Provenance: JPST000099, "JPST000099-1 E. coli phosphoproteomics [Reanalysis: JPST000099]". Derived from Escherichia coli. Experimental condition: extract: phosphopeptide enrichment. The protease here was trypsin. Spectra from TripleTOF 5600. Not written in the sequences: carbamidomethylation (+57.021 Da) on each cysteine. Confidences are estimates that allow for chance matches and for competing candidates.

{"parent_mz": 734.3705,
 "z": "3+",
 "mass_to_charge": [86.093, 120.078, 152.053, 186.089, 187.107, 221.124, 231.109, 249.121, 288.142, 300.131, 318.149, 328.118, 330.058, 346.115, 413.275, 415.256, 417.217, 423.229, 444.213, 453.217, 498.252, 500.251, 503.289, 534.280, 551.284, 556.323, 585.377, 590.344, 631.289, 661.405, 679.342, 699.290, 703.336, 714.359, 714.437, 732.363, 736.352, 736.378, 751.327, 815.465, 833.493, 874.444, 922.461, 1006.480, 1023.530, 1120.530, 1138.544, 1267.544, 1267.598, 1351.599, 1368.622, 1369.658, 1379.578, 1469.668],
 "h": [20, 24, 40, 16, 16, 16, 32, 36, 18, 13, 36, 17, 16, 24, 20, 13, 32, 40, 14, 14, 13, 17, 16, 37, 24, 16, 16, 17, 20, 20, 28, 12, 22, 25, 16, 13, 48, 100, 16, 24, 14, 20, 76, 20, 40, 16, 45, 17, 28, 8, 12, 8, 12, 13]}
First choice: FTSVILATTEDTWGQQFEK
Est. probability: 0.99
Other contenders: none
Modified residues: none; Chemical formula: C100H149N23O33; Monoisotopic mass: 2200.0688 Da; Mass error: +9.5 ppm; Explained intensity: 36%; Bonds covered: 9 of 18; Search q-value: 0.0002; Neutral mass: 2200.090 Da; Order not shown by the fragments: F1-T2, S3-L6, E10-W13, F17-K19
Fragment matches:
423.229 → y3
551.284 → y4
679.342 → y5
736.352 → y6
1267.544 → y10
1368.622 → y11
1469.668 → y12
249.121 → b2
661.405 → b6
453.217 → y7-NH3 2+
1006.480 → y8-NH3
1351.599 → y11-NH3
231.109 → b2-H2O
318.149 → b3-H2O
417.217 → b4-H2O
815.465 → b8-H2O
221.124 → a2
413.275 → internal SVIL
120.078 → imm(F)